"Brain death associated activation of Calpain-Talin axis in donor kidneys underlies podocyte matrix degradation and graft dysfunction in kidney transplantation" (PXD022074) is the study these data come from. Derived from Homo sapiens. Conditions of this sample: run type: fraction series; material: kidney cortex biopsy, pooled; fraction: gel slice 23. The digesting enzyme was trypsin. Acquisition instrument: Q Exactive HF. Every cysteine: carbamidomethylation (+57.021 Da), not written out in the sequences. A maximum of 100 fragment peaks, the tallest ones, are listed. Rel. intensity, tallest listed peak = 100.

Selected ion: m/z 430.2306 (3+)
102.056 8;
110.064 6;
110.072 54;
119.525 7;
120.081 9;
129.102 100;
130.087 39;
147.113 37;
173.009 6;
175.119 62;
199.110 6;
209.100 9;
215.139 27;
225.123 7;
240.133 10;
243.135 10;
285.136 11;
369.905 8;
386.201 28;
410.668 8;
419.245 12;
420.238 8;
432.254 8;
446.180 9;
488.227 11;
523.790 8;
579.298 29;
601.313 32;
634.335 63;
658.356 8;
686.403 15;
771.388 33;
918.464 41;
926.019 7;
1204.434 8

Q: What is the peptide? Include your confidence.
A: IEKFHSQLMR (prob. 0.90)

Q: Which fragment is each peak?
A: 634.34 -> y5, 175.12 -> y1, 110.07 -> imm H, 918.46 -> y7, 771.39 -> y6, 579.30 -> y9-H2O++, 386.20 -> y6++, 215.14 -> a2, 419.25 -> y3, 285.14 -> FH internal, 243.14 -> b2, 120.08 -> imm F, 102.06 -> imm E, 225.12 -> b2-H2O

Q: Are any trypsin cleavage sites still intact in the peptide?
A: 1 missed: after K3.

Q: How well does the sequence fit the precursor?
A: The m/z calculates to 430.2325, so the error is -4.5 ppm.

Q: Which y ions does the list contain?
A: y1, y3, y5, y6 and y7.